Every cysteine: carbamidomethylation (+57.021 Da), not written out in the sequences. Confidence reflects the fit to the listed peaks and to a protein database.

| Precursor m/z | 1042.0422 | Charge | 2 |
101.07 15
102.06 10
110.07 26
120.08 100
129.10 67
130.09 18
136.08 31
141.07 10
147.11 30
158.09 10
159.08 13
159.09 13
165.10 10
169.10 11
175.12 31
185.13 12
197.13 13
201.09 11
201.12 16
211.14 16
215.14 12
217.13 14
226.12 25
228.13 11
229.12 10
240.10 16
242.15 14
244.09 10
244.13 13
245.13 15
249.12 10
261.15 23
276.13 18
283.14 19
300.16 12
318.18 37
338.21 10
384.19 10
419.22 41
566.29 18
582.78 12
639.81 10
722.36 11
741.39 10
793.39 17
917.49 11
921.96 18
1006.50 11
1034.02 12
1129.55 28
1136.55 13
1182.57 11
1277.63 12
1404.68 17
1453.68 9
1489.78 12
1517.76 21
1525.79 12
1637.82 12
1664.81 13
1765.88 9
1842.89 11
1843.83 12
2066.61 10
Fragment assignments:
101.07: imm. Q
102.06: imm. E
120.08: imm. F
129.10: y1-H2O
130.09: y1-NH3
147.11: y1
244.13: y2-NH3
261.15: y2
318.18: y3
338.21: b3
419.22: y4
566.29: y5
917.49: b7
921.96: y15^2
1129.55: b9
1404.68: b11
1489.78: a12
1517.76: b12
1765.88: b14
1842.89: y15
Top candidate: [+27.9949]-VLPFFERPDFQLFTGNK
Conf.: fairly confident, 85%
Other candidates: none
Mods: formylation on the N-terminus
Elemental formula: C100H143N23O26
Theoretical neutral mass: 2082.0575 Da
Cleavages seen: 10 of 16
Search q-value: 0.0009
Protein: ERO1-like protein alpha (ERO1A, Q96HE7)
Protein positions: 318-334
Order not fixed by the main ion series: V1-L2, F4-R7, P8-D9, F10-Q11

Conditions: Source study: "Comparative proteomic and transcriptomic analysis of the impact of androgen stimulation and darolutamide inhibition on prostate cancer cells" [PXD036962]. Sample: Homo sapiens. Recorded for this sample: strain: VCaP; material: prostate cancer cell line. Enzyme used for proteolysis: trypsin. Run on Q Exactive Plus, fragmented with HCD.